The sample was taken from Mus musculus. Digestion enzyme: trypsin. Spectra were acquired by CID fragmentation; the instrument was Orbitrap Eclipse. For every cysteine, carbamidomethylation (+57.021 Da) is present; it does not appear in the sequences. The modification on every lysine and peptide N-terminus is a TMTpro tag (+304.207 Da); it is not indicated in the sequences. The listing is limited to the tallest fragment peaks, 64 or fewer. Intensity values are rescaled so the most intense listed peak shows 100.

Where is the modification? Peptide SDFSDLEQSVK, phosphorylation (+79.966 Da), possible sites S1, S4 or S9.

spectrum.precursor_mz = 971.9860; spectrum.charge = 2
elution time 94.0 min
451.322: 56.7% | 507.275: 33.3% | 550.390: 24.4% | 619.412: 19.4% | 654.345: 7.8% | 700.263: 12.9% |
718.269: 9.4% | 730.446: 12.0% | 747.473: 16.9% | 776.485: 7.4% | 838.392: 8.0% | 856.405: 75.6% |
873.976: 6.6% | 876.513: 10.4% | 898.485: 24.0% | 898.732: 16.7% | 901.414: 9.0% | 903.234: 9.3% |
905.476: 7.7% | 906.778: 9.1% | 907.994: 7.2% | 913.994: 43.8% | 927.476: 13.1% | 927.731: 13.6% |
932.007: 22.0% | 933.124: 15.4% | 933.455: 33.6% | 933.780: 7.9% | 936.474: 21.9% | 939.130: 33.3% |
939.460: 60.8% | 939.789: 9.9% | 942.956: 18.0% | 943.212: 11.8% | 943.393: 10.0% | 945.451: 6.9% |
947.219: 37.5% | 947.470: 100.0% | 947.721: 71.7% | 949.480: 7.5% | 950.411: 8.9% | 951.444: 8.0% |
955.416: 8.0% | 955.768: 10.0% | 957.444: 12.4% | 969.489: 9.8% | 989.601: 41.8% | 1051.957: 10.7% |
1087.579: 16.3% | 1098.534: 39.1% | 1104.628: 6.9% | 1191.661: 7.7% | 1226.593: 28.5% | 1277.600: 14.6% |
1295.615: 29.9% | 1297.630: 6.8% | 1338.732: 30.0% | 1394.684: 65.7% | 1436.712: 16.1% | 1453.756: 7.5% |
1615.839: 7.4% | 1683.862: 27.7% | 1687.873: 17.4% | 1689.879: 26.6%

The location is S9: SDFSDLEQS(+79.97)VK. The ions b5 at 856.405, b7 at 1098.534 and b8 at 1226.593 fit S9 and not S4. b2 at 507.275, b5 at 856.405 and b7 at 1098.534 can be explained by S9 but not by S1.

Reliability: 0.99
Identified fragments:
- 451.322: y1
- 550.390: y2
- 1087.579: y6
- 1436.712: y9
- 507.275: b2
- 654.345: b3
- 856.405: b5
- 969.489: b6
- 1098.534: b7
- 1226.593: b8
- 619.412: y3-H3PO4
- 747.473: y4-H3PO4
- 876.513: y5-H3PO4
- 989.601: y6-H3PO4
- 1104.628: y7-H3PO4
- 1191.661: y8-H3PO4
- 1338.732: y9-H3PO4
- 1453.756: y10-H3PO4
- 838.392: b5-H2O
- 1295.615: b9-H3PO4
- 1394.684: b10-H3PO4